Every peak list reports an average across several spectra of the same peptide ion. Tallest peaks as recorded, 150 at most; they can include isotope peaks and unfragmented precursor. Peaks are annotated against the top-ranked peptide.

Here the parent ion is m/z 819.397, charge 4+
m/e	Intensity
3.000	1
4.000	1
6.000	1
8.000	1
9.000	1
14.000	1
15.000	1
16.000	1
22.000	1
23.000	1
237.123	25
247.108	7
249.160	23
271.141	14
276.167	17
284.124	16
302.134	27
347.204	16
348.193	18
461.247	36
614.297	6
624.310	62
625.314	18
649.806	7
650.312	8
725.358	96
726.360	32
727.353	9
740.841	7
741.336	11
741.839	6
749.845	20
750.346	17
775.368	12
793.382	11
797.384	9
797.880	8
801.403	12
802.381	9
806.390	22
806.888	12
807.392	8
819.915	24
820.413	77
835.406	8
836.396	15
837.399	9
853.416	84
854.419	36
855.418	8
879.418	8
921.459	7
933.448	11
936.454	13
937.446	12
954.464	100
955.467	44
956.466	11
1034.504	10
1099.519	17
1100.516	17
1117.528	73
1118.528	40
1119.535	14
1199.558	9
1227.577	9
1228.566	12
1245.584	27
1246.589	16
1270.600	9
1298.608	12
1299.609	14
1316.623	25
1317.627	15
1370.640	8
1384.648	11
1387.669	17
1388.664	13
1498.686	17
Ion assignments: [(276.167, "y2+"), (347.204, "y3+"), (461.247, "y4+"), (624.310, "y5+"), (725.358, "y6+"), (853.416, "y7+"), (954.464, "y8+"), (1117.528, "y9+"), (1245.584, "y10+"), (1316.623, "y11+"), (1387.669, "y12+"), (302.134, "b3+"), (921.459, "b9+"), (1199.558, "b11+"), (1270.600, "b12+"), (1384.648, "b13+"), (1498.686, "b14+"), (749.845, "b14++"), (806.390, "b15++"), (835.406, "y7-H2O+"), (836.396, "y7-NH3+"), (936.454, "y8-H2O+"), (1099.519, "y9-H2O+"), (1227.577, "y10-H2O+"), (1228.566, "y10-NH3+"), (614.297, "y10-H2O++"), (1298.608, "y11-H2O+"), (1299.609, "y11-NH3+"), (649.806, "y11-H2O++"), (1370.640, "y12-NH3+"), (284.124, "b3-H2O+"), (775.368, "b8-H2O+"), (740.841, "b14-H2O++"), (741.336, "b14-NH3++"), (797.384, "b15-H2O++"), (271.141, "internal-AAQ"), (348.193, "internal-YLA"), (625.314, "y5+ isotope"), (650.312, "y11-H2O++ isotope"), (726.360, "y6+ isotope"), (727.353, "y6+ 2nd isotope"), (741.839, "b14-NH3++ isotope"), (750.346, "b14++ isotope"), (797.880, "b15-H2O++ isotope"), (806.888, "b15++ isotope"), (807.392, "b15++ 2nd isotope"), (837.399, "y7-NH3+ isotope"), (854.419, "y7+ isotope"), (855.418, "y7+ 2nd isotope"), (937.446, "y8-H2O+ isotope"), (955.467, "y8+ isotope"), (956.466, "y8+ 2nd isotope"), (1100.516, "y9-H2O+ isotope"), (1118.528, "y9+ isotope"), (1119.535, "y9+ 2nd isotope"), (1246.589, "y10+ isotope"), (1317.627, "y11+ isotope"), (1388.664, "y12+ isotope")]
Rank 1: AETYTGGLKYDANNIYLAAQYTQTYNATR (prob. 99%)
PTMs: none
Theoretical neutral mass: 3273.5578 Da
Backbone bonds with an ion: 18 of 28
Order not shown by the fragments: A1-T3, Y4-K9, Y10-D11, Y16-L17, T28-R29

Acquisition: Sample from Escherichia coli. Fragmentation | HCD.